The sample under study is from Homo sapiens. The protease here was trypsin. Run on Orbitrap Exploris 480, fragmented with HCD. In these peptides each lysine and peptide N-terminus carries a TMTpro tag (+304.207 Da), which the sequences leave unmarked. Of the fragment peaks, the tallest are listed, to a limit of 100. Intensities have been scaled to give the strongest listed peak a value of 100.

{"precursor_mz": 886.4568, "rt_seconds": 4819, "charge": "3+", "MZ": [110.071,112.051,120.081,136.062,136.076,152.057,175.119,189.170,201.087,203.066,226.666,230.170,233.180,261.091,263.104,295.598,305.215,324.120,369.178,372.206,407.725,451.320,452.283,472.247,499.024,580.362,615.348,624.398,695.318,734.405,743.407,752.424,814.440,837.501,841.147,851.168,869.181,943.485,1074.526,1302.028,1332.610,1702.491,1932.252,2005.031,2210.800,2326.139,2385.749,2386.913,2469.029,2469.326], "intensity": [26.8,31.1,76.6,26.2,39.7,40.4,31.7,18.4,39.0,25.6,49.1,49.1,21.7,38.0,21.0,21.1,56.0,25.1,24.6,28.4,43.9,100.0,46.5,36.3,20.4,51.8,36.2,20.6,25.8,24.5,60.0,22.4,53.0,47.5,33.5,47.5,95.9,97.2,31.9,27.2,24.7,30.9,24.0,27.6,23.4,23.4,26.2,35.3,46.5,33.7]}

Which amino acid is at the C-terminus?
Lysine (K).

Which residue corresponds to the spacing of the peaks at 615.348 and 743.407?
The spacing comes out at 128.059. That corresponds to glutamine (Q), residue mass 128.059.

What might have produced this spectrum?
FYQAEMEELDFISAVEK
Chance of being right: 99%

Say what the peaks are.
immonium F 120.081
immonium Y 136.076
tag ion 305.215
y1 451.320
b1 452.283
y2 580.362
b2 615.348
b3 743.407
b4 814.440
y5 837.501
b5 943.485
b6 1074.526
b8 1332.610

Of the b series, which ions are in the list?
b1, b2, b3, b4, b5, b6 and b8.

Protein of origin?
Serpin B6 (SERPINB6, P35237), residues 113 to 129.